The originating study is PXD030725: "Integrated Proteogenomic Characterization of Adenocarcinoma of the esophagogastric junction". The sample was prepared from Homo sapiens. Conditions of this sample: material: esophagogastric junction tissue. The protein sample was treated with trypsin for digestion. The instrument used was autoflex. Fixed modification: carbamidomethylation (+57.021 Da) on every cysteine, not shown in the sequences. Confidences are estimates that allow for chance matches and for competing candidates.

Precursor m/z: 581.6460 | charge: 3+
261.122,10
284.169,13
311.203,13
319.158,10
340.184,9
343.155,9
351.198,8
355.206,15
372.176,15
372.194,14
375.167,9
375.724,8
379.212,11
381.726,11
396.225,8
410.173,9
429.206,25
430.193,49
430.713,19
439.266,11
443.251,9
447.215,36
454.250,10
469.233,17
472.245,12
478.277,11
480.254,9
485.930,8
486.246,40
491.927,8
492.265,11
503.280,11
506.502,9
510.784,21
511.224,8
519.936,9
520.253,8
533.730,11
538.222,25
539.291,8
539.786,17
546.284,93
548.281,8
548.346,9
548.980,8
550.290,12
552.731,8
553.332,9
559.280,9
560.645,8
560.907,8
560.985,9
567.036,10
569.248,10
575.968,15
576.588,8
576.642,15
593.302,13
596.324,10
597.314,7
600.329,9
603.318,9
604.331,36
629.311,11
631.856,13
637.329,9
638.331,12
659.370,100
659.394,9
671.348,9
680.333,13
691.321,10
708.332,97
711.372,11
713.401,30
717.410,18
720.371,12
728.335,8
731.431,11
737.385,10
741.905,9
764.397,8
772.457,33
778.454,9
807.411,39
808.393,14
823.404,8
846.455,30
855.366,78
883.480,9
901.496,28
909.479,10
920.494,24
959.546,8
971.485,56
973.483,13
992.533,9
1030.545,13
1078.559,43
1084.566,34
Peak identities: none made
Rank 1: unassigned
Precursor neutral mass: 1741.916 Da